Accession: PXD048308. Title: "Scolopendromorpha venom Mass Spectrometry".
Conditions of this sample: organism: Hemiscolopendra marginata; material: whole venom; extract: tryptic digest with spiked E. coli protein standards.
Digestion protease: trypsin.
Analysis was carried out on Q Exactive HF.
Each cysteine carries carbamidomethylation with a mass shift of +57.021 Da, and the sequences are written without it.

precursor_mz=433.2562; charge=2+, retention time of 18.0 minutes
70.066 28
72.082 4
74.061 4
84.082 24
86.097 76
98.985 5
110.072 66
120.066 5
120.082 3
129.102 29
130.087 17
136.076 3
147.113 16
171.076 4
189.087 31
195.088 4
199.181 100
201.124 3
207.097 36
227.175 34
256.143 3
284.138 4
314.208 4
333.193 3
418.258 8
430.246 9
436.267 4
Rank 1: HGKLPWK - 0.98
Monoisotopic mass: 864.4970 Da; Precursor error: +1.0 ppm; Backbone bonds with an ion: 4 of 6; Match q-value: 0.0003; Protein match: Scol-GGT (A0A646QD69); Protein positions: 148-154; Measured neutral mass: 864.498 Da; Order not fixed by the main ion series: H1-G2, K3-L4
Peak annotations:
70.066 28 Imm-P
72.082 4 ?
74.061 4 ?
84.082 24 Imm-K-17
86.097 76 Imm-L/I
98.985 5 ?
110.072 66 Imm-H
120.066 5 ?
120.082 3 ?
129.102 29 y_1-18
130.087 17 y_1-17
136.076 3 ?
147.113 16 y_1
171.076 4 ?
189.087 31 ?
195.088 4 b_2
199.181 100 ?
201.124 3 ?
207.097 36 ?
227.175 34 ?
256.143 3 int. PW-28
284.138 4 int. PW
314.208 4 ?
333.193 3 y_2
418.258 8 b_4-18
430.246 9 y_3
436.267 4 b_4